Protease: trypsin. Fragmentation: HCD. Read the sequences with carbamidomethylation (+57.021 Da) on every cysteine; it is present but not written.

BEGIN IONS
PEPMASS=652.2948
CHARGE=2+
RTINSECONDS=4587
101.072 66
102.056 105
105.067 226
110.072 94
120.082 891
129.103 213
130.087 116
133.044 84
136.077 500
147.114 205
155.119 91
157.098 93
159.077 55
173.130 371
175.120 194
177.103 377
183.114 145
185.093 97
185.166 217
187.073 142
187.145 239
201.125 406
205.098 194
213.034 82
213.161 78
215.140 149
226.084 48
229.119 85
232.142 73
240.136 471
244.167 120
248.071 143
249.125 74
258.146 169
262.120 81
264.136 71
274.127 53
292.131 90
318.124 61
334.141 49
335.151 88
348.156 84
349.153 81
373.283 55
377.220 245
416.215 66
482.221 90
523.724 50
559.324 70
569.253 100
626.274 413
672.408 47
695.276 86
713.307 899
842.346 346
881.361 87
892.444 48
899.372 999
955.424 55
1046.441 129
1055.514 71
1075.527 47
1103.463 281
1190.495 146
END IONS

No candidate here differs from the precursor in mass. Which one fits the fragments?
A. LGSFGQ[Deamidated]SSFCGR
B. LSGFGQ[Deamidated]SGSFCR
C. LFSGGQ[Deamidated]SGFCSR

Select B (LSGFGQ[Deamidated]SGSFCR).

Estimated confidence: 99%
Peak assignments: 120.082 is imm(F), 133.044 is imm(C(cam)), 159.077 is internal-GQ[Deamidated]-CO, 173.130 is a2, 175.120 is y1, 177.103 is internal-GF-CO, 183.114 is b2-H2O, 187.073 is internal-GQ[Deamidated], 201.125 is b2, 205.098 is internal-GF, 240.136 is b3-H2O, 258.146 is b3, 262.120 is internal-GFG, 292.131 is internal-SGF, 318.124 is y2-NH3, 334.141 is internal-FGQ[Deamidated], 335.151 is y2, 348.156 is y6-H2O^2+, 349.153 is internal-SGFG, 482.221 is y3, 523.724 is y9^2+, 569.253 is y4, 626.274 is y5, 713.307 is y6, 842.346 is y7, 881.361 is y8-H2O, 899.372 is y8, 1046.441 is y9, 1103.463 is y10, 1190.495 is y11